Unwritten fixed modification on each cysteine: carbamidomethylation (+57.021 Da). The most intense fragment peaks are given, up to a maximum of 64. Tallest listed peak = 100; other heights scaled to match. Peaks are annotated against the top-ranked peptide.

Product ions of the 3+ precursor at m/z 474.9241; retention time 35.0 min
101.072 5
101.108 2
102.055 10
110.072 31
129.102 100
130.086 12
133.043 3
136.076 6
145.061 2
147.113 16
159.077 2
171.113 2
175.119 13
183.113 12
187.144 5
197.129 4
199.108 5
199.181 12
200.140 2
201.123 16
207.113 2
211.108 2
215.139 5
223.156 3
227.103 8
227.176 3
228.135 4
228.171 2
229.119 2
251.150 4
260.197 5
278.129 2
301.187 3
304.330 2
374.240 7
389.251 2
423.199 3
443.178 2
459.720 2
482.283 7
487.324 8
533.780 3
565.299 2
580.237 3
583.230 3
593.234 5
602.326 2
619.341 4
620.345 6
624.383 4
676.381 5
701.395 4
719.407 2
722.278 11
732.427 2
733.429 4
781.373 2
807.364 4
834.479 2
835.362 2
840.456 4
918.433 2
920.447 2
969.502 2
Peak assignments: y1 = 147.11; y2 = 260.20; y3 = 374.24; y4 = 487.32; y5 = 624.38; y7 = 840.46; y8 = 969.50; y9²⁺ = 533.78; b2 = 229.12; y1-H2O = 129.10; y1-NH3 = 130.09; b2-H2O = 211.11; b5-H2O = 565.30; b7-H2O = 781.37; b8-H2O = 918.43; b8-H2O²⁺ = 459.72; a1 = 102.06; a2 = 201.12; internal PESE = 443.18; internal PESEH = 580.24; immonium K = 101.11; immonium H = 110.07
Best hit: EVKPESEHINLK
Match confidence: very strong
Modifications: none; Monoisotopic mass: 1421.7514 Da; Precursor error: -0.7 ppm; Matched intensity: 57%; Bond coverage: 9 of 11; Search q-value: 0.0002; Observed mass: 1421.750 Da; Order not fixed by the main ion series: E1-V2, S6-E7

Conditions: Digestion of the proteins employed trypsin. Spectra were acquired on Q Exactive.